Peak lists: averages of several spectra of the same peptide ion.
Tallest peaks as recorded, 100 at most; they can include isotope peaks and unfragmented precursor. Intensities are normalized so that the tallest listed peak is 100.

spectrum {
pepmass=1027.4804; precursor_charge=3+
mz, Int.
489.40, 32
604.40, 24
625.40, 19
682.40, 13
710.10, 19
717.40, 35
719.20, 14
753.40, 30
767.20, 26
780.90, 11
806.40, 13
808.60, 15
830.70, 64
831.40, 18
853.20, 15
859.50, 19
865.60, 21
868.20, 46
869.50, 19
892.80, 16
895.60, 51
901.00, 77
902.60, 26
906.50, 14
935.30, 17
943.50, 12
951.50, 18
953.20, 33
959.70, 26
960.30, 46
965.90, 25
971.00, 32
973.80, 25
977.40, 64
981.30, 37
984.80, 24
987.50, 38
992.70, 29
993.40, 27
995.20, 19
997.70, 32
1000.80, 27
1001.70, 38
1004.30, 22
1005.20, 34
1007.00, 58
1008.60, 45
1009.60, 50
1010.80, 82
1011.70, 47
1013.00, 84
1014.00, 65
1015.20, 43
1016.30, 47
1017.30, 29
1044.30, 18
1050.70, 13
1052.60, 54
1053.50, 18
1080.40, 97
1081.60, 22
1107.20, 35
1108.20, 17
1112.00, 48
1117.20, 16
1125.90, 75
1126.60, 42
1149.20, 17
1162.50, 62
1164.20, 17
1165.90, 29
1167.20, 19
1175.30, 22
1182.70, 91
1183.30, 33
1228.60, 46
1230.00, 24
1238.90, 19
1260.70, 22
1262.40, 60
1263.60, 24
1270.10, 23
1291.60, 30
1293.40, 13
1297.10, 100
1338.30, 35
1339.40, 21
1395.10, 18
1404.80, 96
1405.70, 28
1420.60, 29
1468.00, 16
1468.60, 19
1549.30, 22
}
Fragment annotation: {"1080.40": "b10+", "1182.70": "b21++", "901.00": "y15++", "1125.90": "b20++", "830.70": "b15++ or y7+", "977.40": "y8+", "1162.50": "y10+", "1052.60": "b19++", "895.60": "b16++", "868.20": "b8+", "1228.60": "y22++", "960.30": "b17++", "981.30": "b9+", "717.40": "y6+", "1107.20": "y19++", "489.40": "y4+ or y8++", "1291.60": "y11+", "1420.60": "y12+", "1000.80": "y17++", "604.40": "y5+", "1230.00": "b22-H2O++", "1081.60": "b10+ iso1", "1167.20": "b11+", "1238.90": "b22++", "1468.00": "b26++", "1050.70": "y18++"}
Hits:
- Q[-17.0265]C[+57.0215]TDHGADLVSIHNEEENAFILDTLQK - 0.99
Modifications: cyclisation to pyroglutamate on Q1 and carbamidomethylation on C2; Chemical formula: C131H202N36O48S; Share of listed intensity explained: 35%; Cleavages seen: 14 of 26; From protein: CD302 antigen (Cd302, Q5FVR3); Species: Rattus norvegicus; Order taken from the database: Q1-H5, G6-D8, H13-E15, N18-A19, D23-Q26

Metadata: The sample was obtained from Rattus norvegicus. Spectra were acquired by CID fragmentation. Fragments were measured at unit resolution, so match them within 0.5 m/z.